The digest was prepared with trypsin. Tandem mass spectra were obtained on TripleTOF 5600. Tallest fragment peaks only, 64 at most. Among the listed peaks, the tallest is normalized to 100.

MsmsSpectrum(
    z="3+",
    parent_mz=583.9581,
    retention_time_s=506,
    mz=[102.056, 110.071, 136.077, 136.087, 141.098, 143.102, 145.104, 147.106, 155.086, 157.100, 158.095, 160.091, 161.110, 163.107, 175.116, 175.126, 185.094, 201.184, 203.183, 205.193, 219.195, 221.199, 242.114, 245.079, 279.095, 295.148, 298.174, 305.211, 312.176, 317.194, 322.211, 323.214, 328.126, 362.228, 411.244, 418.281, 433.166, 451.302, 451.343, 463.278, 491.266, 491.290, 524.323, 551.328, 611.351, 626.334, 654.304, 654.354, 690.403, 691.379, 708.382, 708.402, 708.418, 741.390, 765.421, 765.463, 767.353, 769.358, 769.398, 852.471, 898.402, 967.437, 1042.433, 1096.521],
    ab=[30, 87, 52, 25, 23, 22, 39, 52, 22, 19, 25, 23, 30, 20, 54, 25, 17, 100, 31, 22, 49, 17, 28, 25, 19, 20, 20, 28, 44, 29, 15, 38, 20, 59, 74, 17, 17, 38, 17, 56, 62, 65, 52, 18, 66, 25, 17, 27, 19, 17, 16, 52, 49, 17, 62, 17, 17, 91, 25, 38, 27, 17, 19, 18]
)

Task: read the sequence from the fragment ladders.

The precursor's neutral mass is 1748.852 Da, given m/z 583.9581 and charge 3+.

y series read C-terminus first; origin at water plus a proton (19.018):
y1 175.116: +156.098 = R
y2 312.176: +137.060 = H
y3 411.244: +99.068 = V
y4 524.323: +113.079 = L/I
y5 611.351: +87.028 = S
y6 708.418: +97.067 = P
y7 765.421: +57.003 = G
y8 852.471: +87.050 = S
y10 1096.521: +244.050 = a gap that could be D + E
MH+ minus the last y ion: 653.34 = a gap that could be W + Y, after taking off the terminal +304.21

b series, N-terminal end first, starting from the mass of a proton (1.007):
b1 362.228: +361.221 = G with the terminal +304.21
b(n) 769.358: +407.130 = unidentified residues
b(n) 898.402: +129.044 = E

Given the precursor mass, the b ion at 362.228 and the y ion at 1096.521 break bonds that are 292.12 apart: a gap that could be E + Y
Given the precursor mass, the b ion at 769.358 and the y ion at 1096.521 break bonds that are 115.01 apart: D

Sequence with mass gaps: [iTRAQ8plex]-G<gap 292.12>DESGPSLVHR. Mass does not tell L from I, so L stands for either.

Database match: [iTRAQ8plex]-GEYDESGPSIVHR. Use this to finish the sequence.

292.12 = EY (calculated 292.106)
Total: 1748.864 Da calculated, 1748.852 Da from the precursor.

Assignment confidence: 0.99
Marked peaks:
mz,ion
175.116,y1
312.176,y2
411.244,y3
524.323,y4
611.351,y5
708.418,y6
765.421,y7
852.471,y8
491.266,y9++
1096.521,y10
362.228,b1
769.358,b4
898.402,b5
1042.433,b7
158.095,y1-NH3
295.148,y2-NH3
690.403,y6-H2O
691.379,y6-NH3
967.437,b6-H2O
463.278,a2
626.334,a3
279.095,internal YD
298.174,internal PSI
110.071,immonium H
136.077,immonium Y
305.211,intact tag